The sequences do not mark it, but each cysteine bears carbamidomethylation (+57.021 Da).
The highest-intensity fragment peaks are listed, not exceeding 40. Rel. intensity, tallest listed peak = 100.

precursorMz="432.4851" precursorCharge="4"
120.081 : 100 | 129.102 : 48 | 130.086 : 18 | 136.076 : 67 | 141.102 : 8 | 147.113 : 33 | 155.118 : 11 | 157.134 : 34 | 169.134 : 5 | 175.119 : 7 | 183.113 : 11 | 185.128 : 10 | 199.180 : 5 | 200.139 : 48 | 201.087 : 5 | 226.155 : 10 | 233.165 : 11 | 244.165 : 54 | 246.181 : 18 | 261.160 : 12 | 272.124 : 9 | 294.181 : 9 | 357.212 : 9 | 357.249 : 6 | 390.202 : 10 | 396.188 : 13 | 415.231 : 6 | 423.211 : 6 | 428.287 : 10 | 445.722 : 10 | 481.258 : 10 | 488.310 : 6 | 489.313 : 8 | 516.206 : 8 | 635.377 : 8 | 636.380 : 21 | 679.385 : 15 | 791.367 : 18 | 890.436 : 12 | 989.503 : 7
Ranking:
  FKERDDVVFYALPK | 0.99
PTMs: none | Chemical formula: C82H123N19O22 | Calculated mass: 1725.9090 Da | Intensity explained: 64% | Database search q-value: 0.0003 | Precursor neutral mass: 1725.911 Da | Order taken from the database: F1-D6, F9-Y10
Annotated peaks: 120.081 (F immonium), 129.102 (y1-H2O), 130.086 (y1-NH3), 136.076 (Y immonium), 147.113 (y1), 157.134 (AL-CO internal), 185.128 (AL internal), 226.155 (y2-H2O), 244.165 (y2), 357.249 (y3), 396.188 (b6(2+)), 428.287 (y4), 445.722 (b7(2+)), 516.206 (ERDD internal), 791.367 (b6), 890.436 (b7), 989.503 (b8)

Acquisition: This one is from Treponema denticola ATCC 35405. Recorded for this sample: strain: ATCC 35405. The digest was prepared with trypsin. The instrument was Q Exactive.